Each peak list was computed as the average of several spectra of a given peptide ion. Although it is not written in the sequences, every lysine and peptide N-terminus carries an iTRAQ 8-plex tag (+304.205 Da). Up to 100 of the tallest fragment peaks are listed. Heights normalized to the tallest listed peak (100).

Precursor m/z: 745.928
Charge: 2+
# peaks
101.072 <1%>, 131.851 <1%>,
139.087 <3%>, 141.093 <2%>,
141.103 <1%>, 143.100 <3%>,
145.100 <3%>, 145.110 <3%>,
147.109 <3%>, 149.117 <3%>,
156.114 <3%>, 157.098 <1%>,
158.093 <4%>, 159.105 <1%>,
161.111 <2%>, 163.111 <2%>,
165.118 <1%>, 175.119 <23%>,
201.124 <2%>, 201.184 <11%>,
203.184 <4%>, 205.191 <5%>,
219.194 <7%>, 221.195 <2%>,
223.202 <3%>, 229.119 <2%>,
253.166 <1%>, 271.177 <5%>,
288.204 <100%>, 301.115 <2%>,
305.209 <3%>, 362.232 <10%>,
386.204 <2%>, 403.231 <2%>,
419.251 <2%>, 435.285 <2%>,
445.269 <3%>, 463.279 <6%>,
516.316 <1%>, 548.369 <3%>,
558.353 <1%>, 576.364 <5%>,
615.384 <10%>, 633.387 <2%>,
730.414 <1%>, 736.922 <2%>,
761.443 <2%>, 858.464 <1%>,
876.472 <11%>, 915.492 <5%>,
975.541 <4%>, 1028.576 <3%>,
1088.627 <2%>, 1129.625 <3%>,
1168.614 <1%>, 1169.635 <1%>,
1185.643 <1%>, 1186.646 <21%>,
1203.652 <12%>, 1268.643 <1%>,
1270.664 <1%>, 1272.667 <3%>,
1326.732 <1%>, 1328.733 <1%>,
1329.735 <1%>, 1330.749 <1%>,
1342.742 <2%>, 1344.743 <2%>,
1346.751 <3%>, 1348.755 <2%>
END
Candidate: GTLGQDVIDIR
Conf.: near certain
Modifications: only the fixed ones | Matched intensity: 68% | Protein: Citrate synthase (gltA, P0ABH7) | Taxon: Escherichia coli | Order not fixed by the main ion series: none
Explained peaks:
m/z 101.07: imm Q
m/z 158.09: y1-NH3+
m/z 175.12: y1+
m/z 201.12: ID-CO internal
m/z 229.12: ID internal
m/z 271.18: y2-NH3+
m/z 288.20: y2+
m/z 301.12: GQD internal
m/z 305.21: intact tag
m/z 362.23: b1+
m/z 386.20: y3-NH3+
m/z 403.23: y3+
m/z 435.29: a2+
m/z 445.27: b2-H2O+
m/z 463.28: b2+
m/z 516.32: y4+
m/z 548.37: a3+
m/z 558.35: b3-H2O+
m/z 576.36: b3+
m/z 615.38: y5+
m/z 633.39: b4+
m/z 730.41: y6+
m/z 736.92: parent-H2O++
m/z 761.44: b5+
m/z 858.46: y7+
m/z 876.47: b6+
m/z 915.49: y8+
m/z 975.54: b7+
m/z 1028.58: y9+
m/z 1088.63: b8+
m/z 1129.63: y10+
m/z 1185.64: b9-H2O+
m/z 1203.65: b9+

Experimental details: The sample was prepared from Escherichia coli. Ion dissociation was performed by HCD.